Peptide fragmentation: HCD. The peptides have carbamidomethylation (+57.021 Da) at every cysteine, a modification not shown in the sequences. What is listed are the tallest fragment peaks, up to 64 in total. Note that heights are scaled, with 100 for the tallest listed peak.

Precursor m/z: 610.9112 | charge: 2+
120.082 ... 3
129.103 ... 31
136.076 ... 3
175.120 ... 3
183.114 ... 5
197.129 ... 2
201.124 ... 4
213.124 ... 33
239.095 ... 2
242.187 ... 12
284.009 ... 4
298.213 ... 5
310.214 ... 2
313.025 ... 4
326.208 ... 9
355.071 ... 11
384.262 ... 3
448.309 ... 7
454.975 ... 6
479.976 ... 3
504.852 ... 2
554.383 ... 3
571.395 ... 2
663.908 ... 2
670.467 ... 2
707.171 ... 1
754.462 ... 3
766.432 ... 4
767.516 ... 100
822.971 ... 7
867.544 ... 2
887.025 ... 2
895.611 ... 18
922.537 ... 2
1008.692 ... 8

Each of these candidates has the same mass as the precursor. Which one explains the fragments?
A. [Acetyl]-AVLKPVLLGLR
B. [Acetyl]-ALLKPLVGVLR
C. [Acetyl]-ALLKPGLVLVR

Chosen: A ([Acetyl]-AVLKPVLLGLR).

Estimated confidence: 99%
Explained peaks: 175.120 = y1 | 571.395 = y5 | 670.467 = y6 | 767.516 = y7 | 384.262 = y7²⁺ | 895.611 = y8 | 448.309 = y8²⁺ | 1008.692 = y9 | 504.852 = y9²⁺ | 554.383 = y10²⁺ | 213.124 = b2 | 326.208 = b3 | 298.213 = a3 | 197.129 = int PV | 242.187 = int LK | 310.214 = int PVL